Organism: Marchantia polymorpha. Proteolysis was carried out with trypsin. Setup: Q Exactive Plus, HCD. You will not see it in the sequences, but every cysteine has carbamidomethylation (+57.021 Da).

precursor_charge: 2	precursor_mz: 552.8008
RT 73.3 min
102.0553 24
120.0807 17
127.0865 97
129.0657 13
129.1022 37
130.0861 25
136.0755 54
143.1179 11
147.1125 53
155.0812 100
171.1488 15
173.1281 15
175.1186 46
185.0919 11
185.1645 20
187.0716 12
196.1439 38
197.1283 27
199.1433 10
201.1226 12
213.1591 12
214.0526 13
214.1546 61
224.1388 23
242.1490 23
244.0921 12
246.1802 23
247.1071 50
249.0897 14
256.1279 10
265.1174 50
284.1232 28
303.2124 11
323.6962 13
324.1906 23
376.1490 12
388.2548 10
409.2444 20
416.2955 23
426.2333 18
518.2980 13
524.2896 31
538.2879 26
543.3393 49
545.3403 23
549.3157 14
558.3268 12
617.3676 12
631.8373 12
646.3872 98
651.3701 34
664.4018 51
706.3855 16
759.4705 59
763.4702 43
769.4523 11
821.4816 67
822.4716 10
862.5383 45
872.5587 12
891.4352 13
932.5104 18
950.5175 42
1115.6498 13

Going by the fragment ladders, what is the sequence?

Charge 2+ and m/z 552.8008 put the neutral mass of the precursor at 1103.587 Da.

y series read C-terminus first; origin at water plus a proton (19.018):
y1 147.1125: +128.0947 = K
y2 246.1802: +99.0677 = V
y3 409.2444: +163.0642 = Y
y4 538.2879: +129.0435 = E
y5 651.3701: +113.0822 = L/I
y7 821.4816: +170.1115 = maybe A + V, or G + L/I; order not shown
y8 950.5175: +129.0359 = E
MH+ - last y ion: 154.08 = maybe G + P; order not shown

The b ions, taken from the N-terminus, build up from a proton (1.007):
b2 155.0812: +154.0739 = maybe G + P; order not shown
b3 284.1232: +129.0420 = E

Partial sequence: <154.0739>E<170.1115>LEYVK. Any L could be I.

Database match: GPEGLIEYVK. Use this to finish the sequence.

154.0739: GP, 154.074 by calculation
170.1115: GL, 170.106 by calculation
Peptide mass: 1103.586 Da (calculated).

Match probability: 99%
Fragment ions: 147.1125 = y1, 246.1802 = y2, 409.2444 = y3, 538.2879 = y4, 651.3701 = y5, 821.4816 = y7, 950.5175 = y8, 524.2896 = y9(2+), 155.0812 = b2, 284.1232 = b3, 129.1022 = y1-H2O, 130.0861 = y1-NH3, 932.5104 = y8-H2O, 127.0865 = a2, 256.1279 = a3, 102.0553 = immonium E, 136.0755 = immonium Y
Looks chimeric with: EYTM[Oxidation]ENILTELKR [z=3] - 175.1186 = y1, 303.2124 = y2, 416.2955 = y3, 545.3403 = y4, 646.3872 = y5, 759.4705 = y6, 872.5587 = y7